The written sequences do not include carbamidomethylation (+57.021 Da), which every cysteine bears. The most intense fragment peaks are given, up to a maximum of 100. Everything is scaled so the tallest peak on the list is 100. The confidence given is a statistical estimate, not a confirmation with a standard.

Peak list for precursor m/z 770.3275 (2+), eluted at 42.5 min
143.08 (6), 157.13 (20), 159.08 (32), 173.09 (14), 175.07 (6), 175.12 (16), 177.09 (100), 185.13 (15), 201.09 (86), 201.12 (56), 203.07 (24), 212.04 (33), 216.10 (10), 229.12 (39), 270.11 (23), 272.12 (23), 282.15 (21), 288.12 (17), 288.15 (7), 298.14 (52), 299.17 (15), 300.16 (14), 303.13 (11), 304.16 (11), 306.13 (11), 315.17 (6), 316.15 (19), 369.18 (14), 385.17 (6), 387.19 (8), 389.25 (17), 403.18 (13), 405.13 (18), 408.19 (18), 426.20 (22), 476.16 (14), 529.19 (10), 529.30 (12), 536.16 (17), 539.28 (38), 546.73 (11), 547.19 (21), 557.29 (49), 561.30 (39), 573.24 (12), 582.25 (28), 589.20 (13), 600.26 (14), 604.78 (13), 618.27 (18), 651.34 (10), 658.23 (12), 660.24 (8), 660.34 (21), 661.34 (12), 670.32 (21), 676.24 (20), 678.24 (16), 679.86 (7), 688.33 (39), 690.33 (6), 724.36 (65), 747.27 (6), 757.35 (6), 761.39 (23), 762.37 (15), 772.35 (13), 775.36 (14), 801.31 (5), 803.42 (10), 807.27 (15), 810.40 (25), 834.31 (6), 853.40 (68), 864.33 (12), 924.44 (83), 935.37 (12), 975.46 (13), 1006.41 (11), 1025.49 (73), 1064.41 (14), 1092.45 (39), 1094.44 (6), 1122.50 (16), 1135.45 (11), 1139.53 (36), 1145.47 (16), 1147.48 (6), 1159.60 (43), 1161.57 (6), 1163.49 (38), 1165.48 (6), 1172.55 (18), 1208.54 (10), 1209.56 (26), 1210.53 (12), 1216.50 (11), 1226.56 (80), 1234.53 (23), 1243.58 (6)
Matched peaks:
159.08,y2-H2O
177.09,y2
201.12,a2
216.10,internal ASG
229.12,b2
272.12,internal AAE
282.15,b3-H2O
288.12,y3-H2O
300.16,b3
306.13,y3
315.17,internal VASG
369.18,b4-H2O
387.19,b4
405.13,internal SSDD
426.20,b5-H2O
529.30,a6
539.28,b6-H2O
557.29,b6
660.24,y7-H2O
670.32,b7-H2O
688.33,b7
747.27,y8-H2O
757.35,b8-H2O
775.36,b8
834.31,y9-H2O
1092.45,b11
1135.45,y12-H2O
1145.47,b12-H2O
1163.49,b12
1216.50,b13-H2O
1234.53,b13
Peptide: EVASGLMSSDDAAEAS - 0.99
Modified residues: none
Precursor mass error: -0.1 ppm
Cleavages seen: 10 of 15
Species: Synechocystis sp.
Precursor neutral mass: 1538.640 Da

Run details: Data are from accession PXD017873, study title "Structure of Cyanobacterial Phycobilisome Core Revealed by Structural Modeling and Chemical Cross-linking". Sample: Synechocystis sp. PCC 6803 substr. GT-S. The study aims to model the structure of the cyanobacterial phycobilisome core and its coupling to the photosystems. Isolated phycobilisome core preparations were cross-linked with an isotope-coded cross-linker, and the cross-links were identified by mass spectrometry. The cross-link restraints were combined with homology modeling. Conditions of this sample: treatment: BS3 chemical cross-linking. Digestion: trypsin. Spectra from Q Exactive HF.